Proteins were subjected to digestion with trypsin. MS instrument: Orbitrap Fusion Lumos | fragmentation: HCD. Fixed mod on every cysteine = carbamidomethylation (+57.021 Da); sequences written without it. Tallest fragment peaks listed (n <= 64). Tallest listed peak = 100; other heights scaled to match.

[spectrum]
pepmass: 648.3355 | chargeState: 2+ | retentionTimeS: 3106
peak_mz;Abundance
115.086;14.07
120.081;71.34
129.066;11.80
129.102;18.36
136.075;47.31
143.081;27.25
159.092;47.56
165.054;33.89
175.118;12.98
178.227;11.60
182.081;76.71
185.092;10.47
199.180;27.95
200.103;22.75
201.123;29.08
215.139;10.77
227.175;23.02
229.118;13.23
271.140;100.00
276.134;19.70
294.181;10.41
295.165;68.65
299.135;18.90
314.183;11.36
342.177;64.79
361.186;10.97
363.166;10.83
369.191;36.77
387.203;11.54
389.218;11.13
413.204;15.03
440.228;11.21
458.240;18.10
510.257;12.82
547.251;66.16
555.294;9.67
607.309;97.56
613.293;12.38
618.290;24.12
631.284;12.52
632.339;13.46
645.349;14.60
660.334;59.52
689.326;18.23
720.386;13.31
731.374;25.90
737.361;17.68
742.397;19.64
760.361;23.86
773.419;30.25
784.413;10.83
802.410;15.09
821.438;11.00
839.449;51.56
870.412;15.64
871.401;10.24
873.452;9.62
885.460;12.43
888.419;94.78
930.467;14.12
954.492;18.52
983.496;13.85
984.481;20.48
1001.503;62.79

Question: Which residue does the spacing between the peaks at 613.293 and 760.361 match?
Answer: Here the gap is 147.068, a match for phenylalanine (F) with its residue mass of 147.068.

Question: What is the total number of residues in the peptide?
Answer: 12 amino acid residues.

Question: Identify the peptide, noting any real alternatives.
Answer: AAQAPSSFQLLY 99%

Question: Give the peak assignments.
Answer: 271.140 (b3); 888.419 (b9); 182.081 (y1); 120.081 (Imm-F); 295.165 (y2); 547.251 (int(PSSFQ)); 342.177 (b4); 1001.503 (b10); 660.334 (int(PSSFQL)); 136.075 (Imm-Y); 199.180 (int(LL-CO)); 143.081 (b2); 760.361 (b8); 227.175 (int(LL)); 200.103 (int(AQ)); 984.481 (b10-NH3); 276.134 (int(FQ)); 954.492 (y8); 870.412 (b9-H2O); 115.086 (a2); 983.496 (b10-H2O); 613.293 (b7); 314.183 (a4); 389.218 (int(FQL)); 363.166 (int(SFQ)); 185.092 (int(PS)); 871.401 (b9-NH3)

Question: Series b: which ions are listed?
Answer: b2, b3, b4, b7, b8, b9 and b10.

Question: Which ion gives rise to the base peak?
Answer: At m/z 271.140 the ion is b3, which denotes the first 3 residues (AAQ), charge 1+.

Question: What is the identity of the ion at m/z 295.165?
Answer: The ion y2 accounts for m/z 295.165: the last 2 residues (LY), charge 1+.